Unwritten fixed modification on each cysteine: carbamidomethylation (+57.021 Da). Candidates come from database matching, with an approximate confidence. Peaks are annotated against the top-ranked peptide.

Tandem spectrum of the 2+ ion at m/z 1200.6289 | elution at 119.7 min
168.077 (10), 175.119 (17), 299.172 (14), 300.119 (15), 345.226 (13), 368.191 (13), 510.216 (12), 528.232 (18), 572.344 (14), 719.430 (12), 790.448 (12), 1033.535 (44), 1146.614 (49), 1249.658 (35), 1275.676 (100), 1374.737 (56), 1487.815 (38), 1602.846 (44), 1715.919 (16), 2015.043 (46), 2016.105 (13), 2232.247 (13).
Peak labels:
b2-H2O+: 168.077
y1+: 175.119
b3+: 299.172
PSD internal: 300.119
y3+: 345.226
b4-H2O+: 368.191
PSDLD internal: 528.232
y6+: 572.344
y7+: 719.430
y8+: 790.448
y10+: 1033.535
y11+: 1146.614
y12+: 1275.676
y13+: 1374.737
y14+: 1487.815
y15+: 1602.846
y16+: 1715.919
y19+: 2015.043
Ranking:
* QGISPSDLDLVEINEAFGAVVAR (prob. 99%)
PTMs: none | Calculated monoisotopic mass: 2399.2333 Da | Mass error: +4.2 ppm | Explained intensity: 88% | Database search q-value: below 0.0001 | Precursor neutral mass: 2399.243 Da

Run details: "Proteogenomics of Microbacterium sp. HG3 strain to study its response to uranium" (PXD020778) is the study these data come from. The sample is from Microbacterium sp. Recorded for this sample: strain: HG3. The digesting enzyme was trypsin. Data were collected on Q Exactive HF.